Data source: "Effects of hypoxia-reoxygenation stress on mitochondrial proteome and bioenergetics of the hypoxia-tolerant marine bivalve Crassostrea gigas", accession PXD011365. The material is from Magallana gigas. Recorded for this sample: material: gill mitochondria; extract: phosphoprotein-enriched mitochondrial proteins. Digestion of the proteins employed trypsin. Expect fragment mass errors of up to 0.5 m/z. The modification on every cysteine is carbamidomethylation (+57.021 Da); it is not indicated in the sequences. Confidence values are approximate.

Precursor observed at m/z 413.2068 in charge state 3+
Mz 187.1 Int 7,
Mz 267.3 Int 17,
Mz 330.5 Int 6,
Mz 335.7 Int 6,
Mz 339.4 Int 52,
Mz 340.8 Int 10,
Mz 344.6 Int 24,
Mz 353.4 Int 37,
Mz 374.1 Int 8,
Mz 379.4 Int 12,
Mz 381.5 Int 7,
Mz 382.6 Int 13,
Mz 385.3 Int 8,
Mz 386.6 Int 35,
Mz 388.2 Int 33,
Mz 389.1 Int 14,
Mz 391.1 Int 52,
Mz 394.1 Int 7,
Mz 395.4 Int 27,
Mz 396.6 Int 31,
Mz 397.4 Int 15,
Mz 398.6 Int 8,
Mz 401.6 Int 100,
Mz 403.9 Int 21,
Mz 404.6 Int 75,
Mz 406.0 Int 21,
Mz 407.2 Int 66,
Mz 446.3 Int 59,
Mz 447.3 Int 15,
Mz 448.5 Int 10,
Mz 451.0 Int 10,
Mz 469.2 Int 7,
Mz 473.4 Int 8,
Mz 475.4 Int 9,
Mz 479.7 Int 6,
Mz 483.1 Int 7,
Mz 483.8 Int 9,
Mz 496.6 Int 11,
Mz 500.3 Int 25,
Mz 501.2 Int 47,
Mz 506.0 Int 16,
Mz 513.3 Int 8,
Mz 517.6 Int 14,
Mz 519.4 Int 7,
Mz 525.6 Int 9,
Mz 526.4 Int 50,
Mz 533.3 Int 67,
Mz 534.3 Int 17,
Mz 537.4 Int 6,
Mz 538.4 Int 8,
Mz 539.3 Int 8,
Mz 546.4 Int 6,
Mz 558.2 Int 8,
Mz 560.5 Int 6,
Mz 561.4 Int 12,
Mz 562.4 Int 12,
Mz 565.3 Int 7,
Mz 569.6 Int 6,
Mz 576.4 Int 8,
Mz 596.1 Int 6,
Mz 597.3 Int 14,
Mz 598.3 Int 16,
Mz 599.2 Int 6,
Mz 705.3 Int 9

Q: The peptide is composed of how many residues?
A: A total of 11 residues.

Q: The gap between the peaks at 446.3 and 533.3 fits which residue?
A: A gap of 87.0 fits serine (S), residue mass 87.0.

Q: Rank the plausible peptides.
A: GEKENFSGLEK [confident, 99%]

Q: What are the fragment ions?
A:
187.1	b2
267.3	y5 2+
340.8	y6 2+
353.4	b6 2+
396.6	b7 2+
407.2	precursor-H2O 3+
446.3	y4
447.3	y4 isotope
526.4	y9 2+
533.3	y5
534.3	y5 isotope
546.4	b10 2+
558.2	b5
705.3	b6